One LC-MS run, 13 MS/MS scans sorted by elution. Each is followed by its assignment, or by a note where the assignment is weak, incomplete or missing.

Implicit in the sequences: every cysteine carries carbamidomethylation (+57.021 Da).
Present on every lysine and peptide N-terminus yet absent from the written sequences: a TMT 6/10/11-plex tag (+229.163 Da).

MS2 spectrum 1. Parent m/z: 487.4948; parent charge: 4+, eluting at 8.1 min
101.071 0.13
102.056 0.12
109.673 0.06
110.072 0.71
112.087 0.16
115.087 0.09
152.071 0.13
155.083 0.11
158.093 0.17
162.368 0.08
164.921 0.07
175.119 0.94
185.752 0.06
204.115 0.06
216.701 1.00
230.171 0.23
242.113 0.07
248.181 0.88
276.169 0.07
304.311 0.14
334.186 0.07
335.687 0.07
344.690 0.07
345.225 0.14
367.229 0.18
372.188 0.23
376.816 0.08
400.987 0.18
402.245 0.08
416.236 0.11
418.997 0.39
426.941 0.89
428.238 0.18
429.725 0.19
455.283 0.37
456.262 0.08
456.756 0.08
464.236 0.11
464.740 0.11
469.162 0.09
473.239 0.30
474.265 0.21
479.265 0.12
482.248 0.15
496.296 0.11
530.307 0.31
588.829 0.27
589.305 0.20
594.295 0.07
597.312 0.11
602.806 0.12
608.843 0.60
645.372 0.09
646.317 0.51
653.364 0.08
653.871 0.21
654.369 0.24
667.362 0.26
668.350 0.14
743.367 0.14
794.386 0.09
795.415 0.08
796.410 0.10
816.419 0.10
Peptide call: HPSHSTSPSGPGDEVAR
Reliability: 0.99
Mods: only the fixed ones
Chemical formula: C78[13C]4H128N25[15N]O29
Monoisotopic mass: 1945.9445 Da
Bonds covered: 8 of 16
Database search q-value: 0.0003
Species: Rattus norvegicus
Neutral mass: 1945.950 Da
What each peak is: {"102.056": "immonium E", "110.072": "immonium H", "112.087": "immonium R-NH3", "158.093": "y1-NH3", "175.119": "y1", "230.171": "tag ion", "242.113": "internal-PSG", "335.687": "b4-H2O(2+)", "344.690": "b4(2+)", "345.225": "y3", "367.229": "b1", "372.188": "y7(2+)", "429.725": "b6-H2O(2+)", "456.262": "y4-H2O", "473.239": "b7-H2O(2+)", "474.265": "y4", "482.248": "b7(2+)", "602.806": "b10(2+)", "646.317": "y6", "743.367": "y7"}

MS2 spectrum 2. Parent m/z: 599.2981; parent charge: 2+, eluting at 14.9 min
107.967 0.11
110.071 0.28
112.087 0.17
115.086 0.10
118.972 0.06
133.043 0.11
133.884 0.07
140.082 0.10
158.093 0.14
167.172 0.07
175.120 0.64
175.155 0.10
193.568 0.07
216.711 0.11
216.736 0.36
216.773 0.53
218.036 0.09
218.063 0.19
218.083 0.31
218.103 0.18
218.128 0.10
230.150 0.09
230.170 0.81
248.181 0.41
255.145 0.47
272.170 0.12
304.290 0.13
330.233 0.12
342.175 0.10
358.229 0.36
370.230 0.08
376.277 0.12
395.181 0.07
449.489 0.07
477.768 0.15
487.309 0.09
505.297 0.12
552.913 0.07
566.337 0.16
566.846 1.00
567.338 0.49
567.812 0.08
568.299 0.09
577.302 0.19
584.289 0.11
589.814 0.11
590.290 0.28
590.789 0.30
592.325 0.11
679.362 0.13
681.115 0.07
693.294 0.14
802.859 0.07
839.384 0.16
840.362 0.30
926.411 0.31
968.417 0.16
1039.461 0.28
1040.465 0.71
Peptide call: QFSSCSPR
Reliability: 0.99
Mods: only the fixed ones
Chemical formula: C47[13C]4H81N14[15N]O16S
Monoisotopic mass: 1196.5811 Da
Bonds covered: 7 of 7
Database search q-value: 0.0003
Neutral mass: 1196.582 Da
What each peak is: {"112.087": "immonium R-NH3", "133.043": "immonium C(cam)", "158.093": "y1-NH3", "175.120": "y1", "230.170": "tag ion", "255.145": "y2-NH3", "272.170": "y2", "330.233": "a1", "342.175": "y3-NH3", "358.229": "b1", "505.297": "b2", "590.290": "p-H2O(2+)", "590.789": "p-NH3(2+)", "592.325": "b3", "679.362": "b4", "693.294": "y6", "839.384": "b5", "840.362": "y7", "926.411": "b6"}

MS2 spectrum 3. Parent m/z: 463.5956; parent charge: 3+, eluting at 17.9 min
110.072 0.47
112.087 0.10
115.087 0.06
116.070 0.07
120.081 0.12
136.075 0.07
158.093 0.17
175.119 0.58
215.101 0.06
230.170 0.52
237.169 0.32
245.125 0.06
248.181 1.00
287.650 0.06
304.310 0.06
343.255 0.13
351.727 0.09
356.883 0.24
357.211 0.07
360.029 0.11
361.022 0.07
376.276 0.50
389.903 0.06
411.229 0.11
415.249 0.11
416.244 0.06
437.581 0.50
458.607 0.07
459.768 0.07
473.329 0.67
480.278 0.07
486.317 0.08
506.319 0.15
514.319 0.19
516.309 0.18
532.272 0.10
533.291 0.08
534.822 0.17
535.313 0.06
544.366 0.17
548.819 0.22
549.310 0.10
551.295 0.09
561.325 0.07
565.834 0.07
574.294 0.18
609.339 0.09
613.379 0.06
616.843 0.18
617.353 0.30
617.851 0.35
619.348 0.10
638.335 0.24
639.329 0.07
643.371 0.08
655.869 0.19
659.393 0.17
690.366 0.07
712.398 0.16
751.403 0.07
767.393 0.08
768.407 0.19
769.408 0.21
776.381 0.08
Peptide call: ANVVTTPSTNR
Reliability: 0.90
Mods: only the fixed ones
Chemical formula: C55[13C]4H102N17[15N]O20
Monoisotopic mass: 1387.7622 Da
Bonds covered: 5 of 10
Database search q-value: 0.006
Species: Rattus norvegicus
Neutral mass: 1387.765 Da
What each peak is: {"112.087": "immonium R-NH3", "158.093": "y1-NH3", "175.119": "y1", "230.170": "tag ion", "287.650": "y5(2+)", "415.249": "b2", "486.317": "a3", "514.319": "b3", "574.294": "y5", "613.379": "b4", "776.381": "y7"}

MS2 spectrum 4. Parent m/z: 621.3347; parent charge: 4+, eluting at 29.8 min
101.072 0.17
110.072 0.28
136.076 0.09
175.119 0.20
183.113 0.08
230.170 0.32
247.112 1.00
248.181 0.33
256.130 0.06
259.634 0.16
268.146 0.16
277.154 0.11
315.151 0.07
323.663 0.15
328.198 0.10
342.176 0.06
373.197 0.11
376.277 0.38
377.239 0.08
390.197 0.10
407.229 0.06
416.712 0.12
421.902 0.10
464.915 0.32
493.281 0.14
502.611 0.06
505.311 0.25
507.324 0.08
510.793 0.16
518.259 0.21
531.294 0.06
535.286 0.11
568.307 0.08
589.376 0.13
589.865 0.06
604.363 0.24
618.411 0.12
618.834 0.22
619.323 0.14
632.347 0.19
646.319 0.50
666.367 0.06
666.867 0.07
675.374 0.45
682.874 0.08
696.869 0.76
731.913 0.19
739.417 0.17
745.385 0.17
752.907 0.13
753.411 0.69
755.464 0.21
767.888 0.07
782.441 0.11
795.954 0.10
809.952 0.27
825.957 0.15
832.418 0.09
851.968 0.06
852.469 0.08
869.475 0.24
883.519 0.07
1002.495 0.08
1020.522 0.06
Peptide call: CQQVSSTILTDHQHLEK
Reliability: 0.99
Mods: only the fixed ones
Chemical formula: C100[13C]8H178N28[15N]2O34S
Monoisotopic mass: 2481.3052 Da
Bonds covered: 16 of 16
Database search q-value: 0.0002
Species: Rattus norvegicus
Neutral mass: 2481.310 Da
What each peak is: {"101.072": "immonium Q", "110.072": "immonium H", "230.170": "tag ion", "376.277": "y1", "390.197": "b1", "505.311": "y2", "510.793": "y6(2+)", "518.259": "b2", "568.307": "y7(2+)", "618.411": "y3", "618.834": "y8(2+)", "646.319": "b3", "666.367": "y9-H2O(2+)", "666.867": "y9-NH3(2+)", "675.374": "y9(2+)", "731.913": "y10(2+)", "745.385": "b4", "755.464": "y4", "782.441": "y11(2+)", "825.957": "y12(2+)", "832.418": "b5", "869.475": "y13(2+)", "883.519": "y5", "1002.495": "b7-H2O"}

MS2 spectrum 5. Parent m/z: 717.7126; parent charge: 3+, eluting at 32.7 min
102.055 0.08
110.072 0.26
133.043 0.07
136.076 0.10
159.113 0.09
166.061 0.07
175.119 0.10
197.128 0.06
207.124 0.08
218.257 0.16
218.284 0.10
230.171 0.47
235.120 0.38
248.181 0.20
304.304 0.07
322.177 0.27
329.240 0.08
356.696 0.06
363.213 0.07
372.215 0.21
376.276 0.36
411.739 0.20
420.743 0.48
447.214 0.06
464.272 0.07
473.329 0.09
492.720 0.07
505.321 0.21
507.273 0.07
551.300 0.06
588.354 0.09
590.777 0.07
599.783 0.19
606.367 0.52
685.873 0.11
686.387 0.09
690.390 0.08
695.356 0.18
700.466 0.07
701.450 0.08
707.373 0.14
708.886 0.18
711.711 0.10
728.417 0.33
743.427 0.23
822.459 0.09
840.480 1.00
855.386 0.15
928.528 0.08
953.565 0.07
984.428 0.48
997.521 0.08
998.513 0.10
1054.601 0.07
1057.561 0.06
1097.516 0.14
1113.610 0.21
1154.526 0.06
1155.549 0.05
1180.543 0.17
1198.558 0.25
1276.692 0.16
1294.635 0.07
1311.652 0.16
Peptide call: YASSGCEITLPHTEK
Reliability: 0.99
Mods: only the fixed ones
Chemical formula: C88[13C]8H153N21[15N]2O30S
Monoisotopic mass: 2150.1084 Da
Bonds covered: 12 of 14
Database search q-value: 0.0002
Species: Rattus norvegicus
Neutral mass: 2150.116 Da
What each peak is: {"102.055": "immonium E", "110.072": "immonium H", "133.043": "immonium C(cam)", "136.076": "immonium Y", "207.124": "internal-PH-CO", "230.171": "tag ion", "235.120": "internal-PH", "363.213": "y4-H2O(2+)", "372.215": "y4(2+)", "376.276": "y1", "411.739": "y5-H2O(2+)", "420.743": "y5(2+)", "464.272": "b2", "505.321": "y2", "551.300": "b3", "588.354": "y3-H2O", "606.367": "y3", "695.356": "b5", "711.711": "p-H2O(3+)", "743.427": "y4", "822.459": "y5-H2O", "840.480": "y5", "855.386": "b6", "953.565": "y6", "984.428": "b7", "1054.601": "y7", "1097.516": "b8", "1180.543": "b9-H2O", "1198.558": "b9", "1311.652": "b10"}

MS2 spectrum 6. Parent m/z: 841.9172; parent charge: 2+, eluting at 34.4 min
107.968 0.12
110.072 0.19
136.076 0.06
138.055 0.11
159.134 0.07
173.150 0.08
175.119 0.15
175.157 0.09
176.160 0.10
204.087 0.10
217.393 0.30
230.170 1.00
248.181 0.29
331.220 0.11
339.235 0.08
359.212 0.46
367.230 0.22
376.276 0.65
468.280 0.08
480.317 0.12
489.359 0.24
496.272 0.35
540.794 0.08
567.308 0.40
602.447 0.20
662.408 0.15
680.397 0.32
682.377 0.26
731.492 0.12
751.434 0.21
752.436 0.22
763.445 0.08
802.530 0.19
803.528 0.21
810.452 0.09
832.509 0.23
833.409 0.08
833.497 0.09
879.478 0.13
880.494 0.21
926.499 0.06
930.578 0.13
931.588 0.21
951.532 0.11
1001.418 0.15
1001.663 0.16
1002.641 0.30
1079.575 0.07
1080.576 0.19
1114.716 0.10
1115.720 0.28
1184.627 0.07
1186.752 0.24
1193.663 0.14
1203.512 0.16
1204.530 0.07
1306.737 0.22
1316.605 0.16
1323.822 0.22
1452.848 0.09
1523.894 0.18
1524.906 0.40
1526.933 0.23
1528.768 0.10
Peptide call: HLSDMLTYGCTR
Reliability: 0.90
Mods: only the fixed ones
Chemical formula: C68[13C]4H116N19[15N]O22S2
Monoisotopic mass: 1681.8119 Da
Bonds covered: 5 of 11
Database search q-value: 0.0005
Neutral mass: 1681.820 Da
What each peak is: {"110.072": "immonium H", "136.076": "immonium Y", "175.119": "y1", "230.170": "tag ion", "339.235": "a1", "367.230": "b1", "480.317": "b2", "682.377": "b4", "833.409": "p-NH3(2+)", "926.499": "b6", "1203.512": "y10", "1316.605": "y11"}
Probable co-eluting peptide: EHALAQAELLK (2+), giving y1 376.276, y2 489.359, b2 496.272, b3 567.308, y3 602.447, b4 680.397, y4 731.492, b5 751.434, y5 802.530, y6 930.578, b8 1079.575

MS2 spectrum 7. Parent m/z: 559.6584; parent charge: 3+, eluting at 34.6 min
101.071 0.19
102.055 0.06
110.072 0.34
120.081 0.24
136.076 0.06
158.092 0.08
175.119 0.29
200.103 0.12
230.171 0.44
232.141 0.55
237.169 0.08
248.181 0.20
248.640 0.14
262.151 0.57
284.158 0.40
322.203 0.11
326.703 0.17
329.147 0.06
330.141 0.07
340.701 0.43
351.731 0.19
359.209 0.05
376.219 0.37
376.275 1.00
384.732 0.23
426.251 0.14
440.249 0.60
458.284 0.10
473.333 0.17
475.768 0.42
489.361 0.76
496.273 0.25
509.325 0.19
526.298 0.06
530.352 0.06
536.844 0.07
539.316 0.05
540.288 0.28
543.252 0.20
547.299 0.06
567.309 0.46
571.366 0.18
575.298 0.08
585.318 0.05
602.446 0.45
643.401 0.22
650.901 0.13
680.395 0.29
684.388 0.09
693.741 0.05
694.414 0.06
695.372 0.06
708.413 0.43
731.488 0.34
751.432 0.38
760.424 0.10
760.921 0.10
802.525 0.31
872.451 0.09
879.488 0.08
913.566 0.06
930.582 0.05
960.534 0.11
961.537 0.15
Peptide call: KDLSLGLDDSR
Reliability: 0.90
Mods: only the fixed ones
Chemical formula: C66[13C]8H127N17[15N]2O24
Monoisotopic mass: 1675.9510 Da
Bonds covered: 5 of 10
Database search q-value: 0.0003
Neutral mass: 1675.953 Da
What each peak is: {"158.092": "y1-NH3", "175.119": "y1", "230.171": "tag ion", "262.151": "y2", "351.731": "b2(2+)", "536.844": "b6(2+)", "650.901": "b8(2+)", "708.413": "b9(2+)"}

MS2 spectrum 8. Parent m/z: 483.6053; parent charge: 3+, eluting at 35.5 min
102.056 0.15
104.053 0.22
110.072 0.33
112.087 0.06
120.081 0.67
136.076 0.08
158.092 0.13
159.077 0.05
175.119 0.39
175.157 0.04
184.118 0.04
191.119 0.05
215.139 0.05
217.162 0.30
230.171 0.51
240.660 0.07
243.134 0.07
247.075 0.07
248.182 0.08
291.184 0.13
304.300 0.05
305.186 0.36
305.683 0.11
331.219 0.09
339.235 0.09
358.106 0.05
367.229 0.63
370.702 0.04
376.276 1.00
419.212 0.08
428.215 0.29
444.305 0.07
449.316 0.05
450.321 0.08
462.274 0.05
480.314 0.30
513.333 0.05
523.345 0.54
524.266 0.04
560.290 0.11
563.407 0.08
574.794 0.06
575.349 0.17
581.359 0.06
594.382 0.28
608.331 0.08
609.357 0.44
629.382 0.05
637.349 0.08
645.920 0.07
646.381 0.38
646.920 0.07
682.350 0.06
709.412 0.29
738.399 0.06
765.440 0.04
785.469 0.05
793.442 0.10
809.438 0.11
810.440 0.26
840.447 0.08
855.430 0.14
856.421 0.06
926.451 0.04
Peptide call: HLEMDAFK
Reliability: 0.99
Mods: only the fixed ones
Chemical formula: C60[13C]8H107N13[15N]2O17S
Monoisotopic mass: 1447.7899 Da
Bonds covered: 7 of 7
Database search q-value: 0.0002
Species: Rattus norvegicus
Neutral mass: 1447.794 Da
What each peak is: {"102.056": "immonium E", "104.053": "immonium M", "110.072": "immonium H", "120.081": "immonium F", "184.118": "b1(2+)", "215.139": "internal-LE-CO", "230.171": "tag ion", "240.660": "b2(2+)", "243.134": "internal-LE", "247.075": "internal-MD", "339.235": "a1", "367.229": "b1", "370.702": "b4(2+)", "376.276": "y1", "419.212": "b5-H2O(2+)", "428.215": "b5(2+)", "480.314": "b2", "523.345": "y2", "581.359": "a3", "594.382": "y3", "609.357": "b3", "709.412": "y4", "840.447": "y5", "855.430": "b5"}

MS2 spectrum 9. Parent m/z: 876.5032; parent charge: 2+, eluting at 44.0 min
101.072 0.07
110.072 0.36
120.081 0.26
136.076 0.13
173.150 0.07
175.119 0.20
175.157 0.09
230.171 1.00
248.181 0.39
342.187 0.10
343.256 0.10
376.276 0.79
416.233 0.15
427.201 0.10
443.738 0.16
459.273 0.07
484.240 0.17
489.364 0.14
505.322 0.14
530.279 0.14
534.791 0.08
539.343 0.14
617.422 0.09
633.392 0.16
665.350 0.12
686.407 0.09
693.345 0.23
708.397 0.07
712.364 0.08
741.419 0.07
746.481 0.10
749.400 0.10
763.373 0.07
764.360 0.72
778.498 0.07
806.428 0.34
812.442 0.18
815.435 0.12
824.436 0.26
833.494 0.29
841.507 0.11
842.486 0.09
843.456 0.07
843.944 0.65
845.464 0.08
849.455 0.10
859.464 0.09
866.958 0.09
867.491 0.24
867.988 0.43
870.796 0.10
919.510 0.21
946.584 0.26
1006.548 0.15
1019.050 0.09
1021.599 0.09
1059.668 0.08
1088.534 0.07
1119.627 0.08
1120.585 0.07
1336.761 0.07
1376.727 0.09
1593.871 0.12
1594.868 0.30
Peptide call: GENYILSLQEK
Reliability: 0.99
Mods: only the fixed ones
Chemical formula: C73[13C]8H132N16[15N]2O24
Monoisotopic mass: 1750.9871 Da
Bonds covered: 9 of 10
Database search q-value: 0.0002
Species: Rattus norvegicus
Neutral mass: 1750.992 Da
What each peak is: {"101.072": "immonium Q", "136.076": "immonium Y", "230.171": "tag ion", "376.276": "y1", "416.233": "b2", "505.322": "y2", "530.279": "b3", "665.350": "a4", "693.345": "b4", "806.428": "b5", "833.494": "y5", "867.491": "p-H2O(2+)", "867.988": "p-NH3(2+)", "919.510": "b6", "946.584": "y6", "1006.548": "b7", "1059.668": "y7", "1119.627": "b8", "1336.761": "y9", "1376.727": "b10"}

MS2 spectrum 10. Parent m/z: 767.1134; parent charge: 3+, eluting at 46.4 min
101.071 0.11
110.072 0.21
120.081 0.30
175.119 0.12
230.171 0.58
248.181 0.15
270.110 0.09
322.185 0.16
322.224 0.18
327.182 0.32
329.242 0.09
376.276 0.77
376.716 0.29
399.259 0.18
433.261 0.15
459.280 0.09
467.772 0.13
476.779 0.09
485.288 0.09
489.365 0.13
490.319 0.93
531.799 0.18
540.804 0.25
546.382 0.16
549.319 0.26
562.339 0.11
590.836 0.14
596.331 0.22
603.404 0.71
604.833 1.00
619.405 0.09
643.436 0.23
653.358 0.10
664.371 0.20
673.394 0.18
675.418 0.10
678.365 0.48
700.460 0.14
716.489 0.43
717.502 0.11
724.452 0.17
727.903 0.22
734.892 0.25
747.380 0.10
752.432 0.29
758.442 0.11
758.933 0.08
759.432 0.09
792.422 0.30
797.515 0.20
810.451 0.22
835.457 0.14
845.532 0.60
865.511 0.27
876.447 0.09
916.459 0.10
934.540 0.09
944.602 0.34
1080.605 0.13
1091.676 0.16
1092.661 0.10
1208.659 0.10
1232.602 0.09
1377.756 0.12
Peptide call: TQHGVLSQQFVELINK
Reliability: 0.99
Mods: only the fixed ones
Chemical formula: C98[13C]8H173N25[15N]2O29
Monoisotopic mass: 2298.3102 Da
Bonds covered: 14 of 15
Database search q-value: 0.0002
Species: Rattus norvegicus
Neutral mass: 2298.318 Da
What each peak is: {"101.071": "immonium Q", "110.072": "immonium H", "120.081": "immonium F", "230.171": "tag ion", "327.182": "b4(2+)", "376.276": "y1", "376.716": "b5(2+)", "433.261": "b6(2+)", "459.280": "b2", "467.772": "b7-H2O(2+)", "476.779": "b7(2+)", "490.319": "y2", "531.799": "b8-H2O(2+)", "540.804": "b8(2+)", "596.331": "b3", "603.404": "y3", "604.833": "b9(2+)", "653.358": "b4", "678.365": "b10(2+)", "716.489": "y4", "727.903": "b11(2+)", "752.432": "b5", "792.422": "b12(2+)", "845.532": "y5", "865.511": "b6", "934.540": "b7-H2O", "944.602": "y6", "1080.605": "b8", "1091.676": "y7", "1208.659": "b9"}

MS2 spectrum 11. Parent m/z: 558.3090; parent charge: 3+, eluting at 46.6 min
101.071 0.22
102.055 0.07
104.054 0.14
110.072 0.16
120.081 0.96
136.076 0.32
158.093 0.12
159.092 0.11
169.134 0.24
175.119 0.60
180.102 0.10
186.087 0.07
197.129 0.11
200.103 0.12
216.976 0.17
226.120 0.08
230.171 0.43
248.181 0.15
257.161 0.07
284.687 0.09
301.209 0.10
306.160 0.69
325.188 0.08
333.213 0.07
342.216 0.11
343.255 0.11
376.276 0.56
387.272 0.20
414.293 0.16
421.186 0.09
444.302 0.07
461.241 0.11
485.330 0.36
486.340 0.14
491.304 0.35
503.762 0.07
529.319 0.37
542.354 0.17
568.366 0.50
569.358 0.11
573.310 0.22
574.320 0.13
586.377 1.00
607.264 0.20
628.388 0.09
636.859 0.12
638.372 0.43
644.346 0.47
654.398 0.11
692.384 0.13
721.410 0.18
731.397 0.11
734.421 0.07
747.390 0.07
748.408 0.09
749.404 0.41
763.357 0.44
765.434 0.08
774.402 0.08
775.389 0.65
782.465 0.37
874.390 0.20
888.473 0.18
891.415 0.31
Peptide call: AIATPVQGVWDMR
Reliability: 0.99
Mods: only the fixed ones
Chemical formula: C72[13C]4H122N19[15N]O20S
Monoisotopic mass: 1671.8970 Da
Bonds covered: 10 of 12
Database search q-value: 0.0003
Neutral mass: 1671.905 Da
What each peak is: {"101.071": "immonium Q", "104.054": "immonium M", "158.093": "y1-NH3", "159.092": "immonium W", "175.119": "y1", "230.171": "tag ion", "301.209": "b1", "306.160": "y2", "325.188": "internal-PVQ", "414.293": "b2", "421.186": "y3", "485.330": "b3", "568.366": "b4-H2O", "586.377": "b4", "607.264": "y4", "763.357": "y6", "874.390": "y7-NH3", "891.415": "y7"}

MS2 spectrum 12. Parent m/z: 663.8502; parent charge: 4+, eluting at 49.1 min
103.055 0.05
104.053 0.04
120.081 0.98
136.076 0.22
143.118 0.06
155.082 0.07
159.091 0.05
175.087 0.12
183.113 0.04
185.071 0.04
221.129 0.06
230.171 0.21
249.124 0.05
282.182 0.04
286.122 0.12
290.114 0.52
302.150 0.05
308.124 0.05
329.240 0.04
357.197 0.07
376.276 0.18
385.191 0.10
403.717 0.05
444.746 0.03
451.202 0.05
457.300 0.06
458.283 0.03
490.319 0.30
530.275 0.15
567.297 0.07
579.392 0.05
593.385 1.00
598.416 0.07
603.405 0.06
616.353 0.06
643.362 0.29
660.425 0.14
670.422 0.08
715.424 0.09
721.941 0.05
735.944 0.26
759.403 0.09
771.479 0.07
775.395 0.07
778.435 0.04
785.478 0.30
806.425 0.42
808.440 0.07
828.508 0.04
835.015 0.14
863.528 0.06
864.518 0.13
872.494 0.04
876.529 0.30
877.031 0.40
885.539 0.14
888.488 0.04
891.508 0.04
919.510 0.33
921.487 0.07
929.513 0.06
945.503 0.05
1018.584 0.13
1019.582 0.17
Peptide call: GIGM[Oxidation]GNLGPAGMGMEGIGFGINK
Reliability: 0.70
Next best: GIGMGNLGPAGM[Oxidation]GMEGIGFGINK 0.10; GIGMGNLGPAGMGM[Oxidation]EGIGFGINK 0.10
Species: Rattus norvegicus
Neutral mass: 2651.372 Da
What each peak is (best match): {"104.053": "immonium M", "120.081": "immonium F", "230.171": "tag ion", "376.276": "y1", "457.300": "b3", "490.319": "y2", "603.405": "y3", "660.425": "y4", "775.395": "b6", "864.518": "y6", "888.488": "b7", "945.503": "b8"}

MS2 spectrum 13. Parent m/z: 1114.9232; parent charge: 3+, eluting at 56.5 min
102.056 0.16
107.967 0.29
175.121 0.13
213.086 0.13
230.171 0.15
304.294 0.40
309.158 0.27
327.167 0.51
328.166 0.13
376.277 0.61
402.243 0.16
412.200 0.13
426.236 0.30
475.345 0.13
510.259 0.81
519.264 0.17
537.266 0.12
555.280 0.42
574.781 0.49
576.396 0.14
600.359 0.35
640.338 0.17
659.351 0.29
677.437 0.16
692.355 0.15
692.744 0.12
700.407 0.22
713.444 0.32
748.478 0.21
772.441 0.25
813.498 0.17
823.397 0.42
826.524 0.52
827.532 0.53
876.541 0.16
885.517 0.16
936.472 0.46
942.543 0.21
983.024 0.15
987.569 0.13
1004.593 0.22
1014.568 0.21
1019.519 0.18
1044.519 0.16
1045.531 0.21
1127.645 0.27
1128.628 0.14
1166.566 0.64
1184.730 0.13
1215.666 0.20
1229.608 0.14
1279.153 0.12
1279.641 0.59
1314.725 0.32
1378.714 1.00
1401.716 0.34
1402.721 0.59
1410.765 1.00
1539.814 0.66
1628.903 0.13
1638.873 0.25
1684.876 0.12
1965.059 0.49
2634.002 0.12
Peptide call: VM[Oxidation]SEMLTELVPTQVEPADLELLQELNR
Reliability: 0.95
Mods: oxidation on M2
Chemical formula: C142[13C]4H245N34[15N]O49S2
Monoisotopic mass: 3341.7301 Da
Bonds covered: 16 of 26
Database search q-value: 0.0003
Species: Rattus norvegicus
Neutral mass: 3341.748 Da
What each peak is: {"102.056": "immonium E", "175.121": "y1", "230.171": "tag ion", "309.158": "internal-PTQ-H2O", "327.167": "internal-PTQ", "402.243": "y3", "426.236": "internal-VPTQ", "555.280": "internal-PTQVE", "659.351": "y5", "692.355": "b4", "772.441": "y6", "823.397": "b5", "885.517": "y7", "936.472": "b6", "983.024": "y17(2+)", "1014.568": "y8", "1019.519": "b7-H2O", "1127.645": "y9", "1166.566": "b8", "1279.641": "b9", "1314.725": "b10-CH4SO", "1378.714": "b10", "1410.765": "y12", "1539.814": "y13", "1638.873": "y14", "1965.059": "y17"}

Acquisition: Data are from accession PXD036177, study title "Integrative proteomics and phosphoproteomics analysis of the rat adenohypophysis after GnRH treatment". Species: Rattus norvegicus. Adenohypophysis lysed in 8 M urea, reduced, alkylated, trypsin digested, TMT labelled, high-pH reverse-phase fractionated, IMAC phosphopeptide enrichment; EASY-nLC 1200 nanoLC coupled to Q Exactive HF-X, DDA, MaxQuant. Recorded for this sample: material: adenohypophysis; multiplexed conditions: negative control and GnRH (gonadorelin) treated. Digestion enzyme: trypsin. Which fragmentation method? HCD.